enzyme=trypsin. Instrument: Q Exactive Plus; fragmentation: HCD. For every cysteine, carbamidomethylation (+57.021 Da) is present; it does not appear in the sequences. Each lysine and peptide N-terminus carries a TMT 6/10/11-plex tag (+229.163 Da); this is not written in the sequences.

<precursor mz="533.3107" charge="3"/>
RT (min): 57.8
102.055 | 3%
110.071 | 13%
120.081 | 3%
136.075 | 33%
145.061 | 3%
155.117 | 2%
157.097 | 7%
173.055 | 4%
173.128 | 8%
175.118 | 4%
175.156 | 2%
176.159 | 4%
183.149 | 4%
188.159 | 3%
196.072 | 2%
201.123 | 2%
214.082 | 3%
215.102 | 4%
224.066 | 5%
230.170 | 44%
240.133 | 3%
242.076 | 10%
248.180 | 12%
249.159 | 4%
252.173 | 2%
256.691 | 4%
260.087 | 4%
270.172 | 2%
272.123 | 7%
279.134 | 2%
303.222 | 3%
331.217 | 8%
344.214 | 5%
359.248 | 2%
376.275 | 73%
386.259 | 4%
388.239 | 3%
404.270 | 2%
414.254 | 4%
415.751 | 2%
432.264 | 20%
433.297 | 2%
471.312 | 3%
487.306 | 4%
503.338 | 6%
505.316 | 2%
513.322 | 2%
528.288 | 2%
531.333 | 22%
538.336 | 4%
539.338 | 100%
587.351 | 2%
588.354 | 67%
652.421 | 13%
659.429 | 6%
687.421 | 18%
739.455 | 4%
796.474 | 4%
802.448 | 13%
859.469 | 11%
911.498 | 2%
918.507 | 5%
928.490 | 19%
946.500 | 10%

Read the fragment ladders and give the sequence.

The precursor m/z of 533.3107 at charge 3+ translates to a neutral mass of 1596.910 Da.

y fragments, read from the C-terminus, starting with one water and one proton (19.018):
y1 376.275: +357.257 = K(+229.16)
y2 539.338: +163.063 = Y
y3 652.421: +113.083 = L/I
y4 739.455: +87.034 = S
y5 796.474: +57.019 = G
y6 911.498: +115.024 = D
Interval from the last y ion to the full peptide (MH+): 686.42 = an unresolved gap

From the N-terminus, the b series, with one proton (1.007) as its origin:
b1 331.217: +330.210 = T with the terminal +229.16
b2 432.264: +101.047 = T
b3 531.333: +99.069 = V
b4 588.354: +57.021 = G
b5 687.421: +99.067 = V
b6 802.448: +115.027 = D
b7 859.469: +57.021 = G
b8 946.500: +87.031 = S
Going from the last b ion to the whole peptide (MH+ minus water): 633.41 = an unresolved gap

The match is the peptide TTVGVDGSLYK. Its calculated mass is 1596.913 Da. Telling L from I takes more than these masses.

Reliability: 0.99
Peak annotations: y1+ at 376.275 | y2+ at 539.338 | y2++ at 270.172 | y3+ at 652.421 | y4+ at 739.455 | y5+ at 796.474 | y6+ at 911.498 | b1+ at 331.217 | b2+ at 432.264 | b3+ at 531.333 | b4+ at 588.354 | b5+ at 687.421 | b6+ at 802.448 | b7+ at 859.469 | b8+ at 946.500 | y1-NH3+ at 359.248 | b2-H2O+ at 414.254 | b3-H2O+ at 513.322 | b8-H2O+ at 928.490 | a1+ at 303.222 | a2+ at 404.270 | a3+ at 503.338 | a5+ at 659.429 | a8+ at 918.507 | internal-GS at 145.061 | internal-VG at 157.097 | internal-DG at 173.055 | internal-TV-CO at 173.128 | internal-TV at 201.123 | internal-VD at 215.102 | internal-DGS-H2O at 242.076 | internal-DGS at 260.087 | internal-GVD at 272.123 | imm. Y at 136.075 | whole tag at 230.170